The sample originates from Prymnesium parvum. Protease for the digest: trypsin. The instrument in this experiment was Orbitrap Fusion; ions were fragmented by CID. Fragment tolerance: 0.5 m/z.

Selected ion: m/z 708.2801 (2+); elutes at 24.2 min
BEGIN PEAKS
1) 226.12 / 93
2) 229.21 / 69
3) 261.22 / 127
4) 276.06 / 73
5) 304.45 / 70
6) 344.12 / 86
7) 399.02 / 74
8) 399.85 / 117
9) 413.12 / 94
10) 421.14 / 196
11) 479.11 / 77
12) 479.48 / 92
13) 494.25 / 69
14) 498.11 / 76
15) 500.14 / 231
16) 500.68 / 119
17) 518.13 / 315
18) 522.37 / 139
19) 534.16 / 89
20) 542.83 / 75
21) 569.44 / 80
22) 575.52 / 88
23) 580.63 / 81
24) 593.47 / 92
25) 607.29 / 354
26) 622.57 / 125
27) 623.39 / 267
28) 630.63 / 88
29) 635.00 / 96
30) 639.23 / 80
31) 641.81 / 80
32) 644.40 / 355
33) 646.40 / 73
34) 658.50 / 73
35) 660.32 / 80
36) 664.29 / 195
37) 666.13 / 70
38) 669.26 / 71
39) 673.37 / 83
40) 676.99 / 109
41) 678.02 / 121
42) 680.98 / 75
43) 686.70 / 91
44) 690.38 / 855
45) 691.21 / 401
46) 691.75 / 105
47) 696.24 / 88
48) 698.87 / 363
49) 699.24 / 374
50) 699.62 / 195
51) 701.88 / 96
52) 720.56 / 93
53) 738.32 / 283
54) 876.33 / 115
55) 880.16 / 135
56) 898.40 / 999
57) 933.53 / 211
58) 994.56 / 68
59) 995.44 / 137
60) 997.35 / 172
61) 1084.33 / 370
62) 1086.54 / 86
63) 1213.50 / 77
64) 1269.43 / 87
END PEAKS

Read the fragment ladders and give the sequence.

The precursor has m/z 708.2801 and charge 2+, which gives a neutral mass of 1414.546 Da.

Reading from the C-terminal end, the y series starts at water plus a proton (19.018):
y2 261.22: +242.20 = a gap that could be E + L/I, or K/Q + N
y4 522.37: +261.15 = a gap that could be C(+57.02) + T, or F + N, or M(+15.99) + N
y5 623.39: +101.02 = T
y6 738.32: +114.93 = D
y7 898.40: +160.08 = C(+57.02)
y8 997.35: +98.95 = V
y9 1084.33: +86.98 = S
y10 1213.50: +129.17 = E
Step from the last y ion to MH+: 202.05 = a gap that could be A + M, or D + S, or T + T

In the b series, reading runs from the N-terminus and begins at a proton (1.007):
b? 518.13: +517.12 = an unread stretch
b? 1269.43: +751.30 = an unread stretch
Interval from the last b ion to the full peptide (MH+ less H2O): 128.11 = K/Q

Across the two ladders, b 1269.43 to the complement of y 261.22: 114.09 = N

Partial sequence: [202.05 Da]ESVC(cam)DT[261.15 Da]N(K/Q).

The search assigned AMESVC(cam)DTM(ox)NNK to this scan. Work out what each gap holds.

The gap of 202.05 is AM, calculated 202.078.
The gap of 261.15 is M(ox)N, calculated 261.078.
Whole peptide: calculated 1414.553 Da, measured 1414.546.

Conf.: near certain, 99%
Marked peaks: y2 +NK (261.22), y4 +M(ox)N (522.37), y5 +T (623.39), y6 +D (738.32), y7 +C(cam) (898.40), y8 +V (997.35), y9 +S (1084.33), y9(2+) (542.83), y10 +E (1213.50), y10(2+) (607.29), b5 (518.13), b11 (1269.43), b5-H2O (500.14), b6-H2O (660.32), b8-H2O (876.33), precursor-H2O(2+) (699.24)